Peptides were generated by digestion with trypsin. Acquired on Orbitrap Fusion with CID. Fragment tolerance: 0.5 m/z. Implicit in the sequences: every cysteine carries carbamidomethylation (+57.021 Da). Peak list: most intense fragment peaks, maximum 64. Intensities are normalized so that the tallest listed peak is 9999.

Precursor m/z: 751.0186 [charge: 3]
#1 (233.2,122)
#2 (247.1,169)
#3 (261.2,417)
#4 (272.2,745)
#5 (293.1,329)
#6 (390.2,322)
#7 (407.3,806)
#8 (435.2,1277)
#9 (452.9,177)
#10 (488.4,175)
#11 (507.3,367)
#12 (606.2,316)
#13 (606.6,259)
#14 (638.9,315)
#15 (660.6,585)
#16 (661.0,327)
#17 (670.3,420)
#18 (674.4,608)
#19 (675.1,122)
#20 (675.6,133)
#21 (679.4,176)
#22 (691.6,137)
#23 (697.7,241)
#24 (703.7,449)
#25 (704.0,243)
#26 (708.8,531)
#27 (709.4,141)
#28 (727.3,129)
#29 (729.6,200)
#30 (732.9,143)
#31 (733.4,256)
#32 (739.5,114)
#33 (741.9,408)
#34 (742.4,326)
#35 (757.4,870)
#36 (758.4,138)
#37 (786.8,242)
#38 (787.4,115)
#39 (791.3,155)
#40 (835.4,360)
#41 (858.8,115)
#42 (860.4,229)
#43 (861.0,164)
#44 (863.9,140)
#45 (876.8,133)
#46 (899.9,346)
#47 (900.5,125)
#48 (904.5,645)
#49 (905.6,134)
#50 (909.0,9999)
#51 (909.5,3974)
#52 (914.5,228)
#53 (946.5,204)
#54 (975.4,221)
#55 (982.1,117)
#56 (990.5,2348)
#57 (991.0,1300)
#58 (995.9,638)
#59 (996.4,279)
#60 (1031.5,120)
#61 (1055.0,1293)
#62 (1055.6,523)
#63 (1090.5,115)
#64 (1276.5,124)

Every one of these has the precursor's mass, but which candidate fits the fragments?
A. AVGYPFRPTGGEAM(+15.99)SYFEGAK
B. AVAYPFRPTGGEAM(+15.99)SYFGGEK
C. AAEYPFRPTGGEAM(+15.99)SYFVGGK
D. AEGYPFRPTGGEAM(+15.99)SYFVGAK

It's C: AAEYPFRPTGGEAM(+15.99)SYFVGGK. Matches among the b and y ions: 3 for A, 5 for B, 26 for C and 2 for D.

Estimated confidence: 99%
Fragment ions:
261.2,y3
272.2,b3
407.3,a4
435.2,b4
507.3,y5
638.9,b12(2+)
670.3,y6
674.4,b13(2+)
708.8,y14(2+)
757.4,y7
758.4,y7 M+1
786.8,y15(2+)
835.4,b7
860.4,y16(2+)
899.9,y17-H2O(2+)
904.5,y8
905.6,y8 M+1
909.0,y17(2+)
914.5,b8-H2O
946.5,b17(2+)
975.4,y9
990.5,y18(2+)
995.9,b18(2+)
1055.0,y19(2+)
1090.5,b10